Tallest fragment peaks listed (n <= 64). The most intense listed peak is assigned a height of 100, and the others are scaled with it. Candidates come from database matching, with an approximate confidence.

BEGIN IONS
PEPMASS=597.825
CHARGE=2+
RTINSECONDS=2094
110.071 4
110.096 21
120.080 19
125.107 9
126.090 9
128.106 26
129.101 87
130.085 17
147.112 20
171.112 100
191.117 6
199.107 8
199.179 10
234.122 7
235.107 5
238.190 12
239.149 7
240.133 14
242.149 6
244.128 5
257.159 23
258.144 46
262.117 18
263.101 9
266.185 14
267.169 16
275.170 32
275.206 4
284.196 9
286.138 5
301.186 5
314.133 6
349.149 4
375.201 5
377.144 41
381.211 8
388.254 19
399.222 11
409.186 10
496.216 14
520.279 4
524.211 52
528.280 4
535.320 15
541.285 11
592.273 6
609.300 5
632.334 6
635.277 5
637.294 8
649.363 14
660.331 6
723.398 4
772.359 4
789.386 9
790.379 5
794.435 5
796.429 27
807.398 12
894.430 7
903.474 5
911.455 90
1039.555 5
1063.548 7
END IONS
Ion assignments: y1 +K 147.112, y2 +Q 275.170, y3 +I 388.254, y4 +F 535.320, y5 +N 649.363, y6 +F 796.429, y7 +D 911.455, y8 +K 1039.555, y8++ 520.279, b2 +(+42.01)-LK 284.196, b3 +D 399.222, b5 +FN 660.331, b6 +F 807.398, y1-H2O 129.101, y1-NH3 130.085, y2-H2O 257.159, y2-NH3 258.144, y5-NH3 632.334, y7-NH3 894.430, b2-H2O 266.185, b2-NH3 267.169, b3-H2O 381.211, b4-H2O 528.280, b6-H2O 789.386, b6-NH3 790.379, a1 128.106, int FN-CO 234.122, int DF-CO 235.107, int IQ 242.149, int KD 244.128, int FN 262.117, int DF 263.101, int NFI 375.201, int DFN 377.144, int FNF 409.186, int DFNF 524.211, imm. F 120.080
Potential peptides:
1. (+42.01)-LKDFNFIQK [0.85]
2. something unlisted [0.15]
Modifications: acetylation on the N-terminus; Cleavages seen: 8 of 8; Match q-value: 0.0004; From protein: ATP-dependent zinc metalloprotease FtsH (ftsH, A5FGN4); Position in protein: 124-132; Species: Flavobacterium johnsoniae

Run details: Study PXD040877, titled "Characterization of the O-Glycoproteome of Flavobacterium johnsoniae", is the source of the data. Source species: Flavobacterium johnsoniae UW101. Sample conditions: strain: UW101; material: soluble fraction; extract: SDS-PAGE gel bands, trypsin digest. Proteolysis: trypsin. For these measurements the instrument was Orbitrap Fusion Lumos.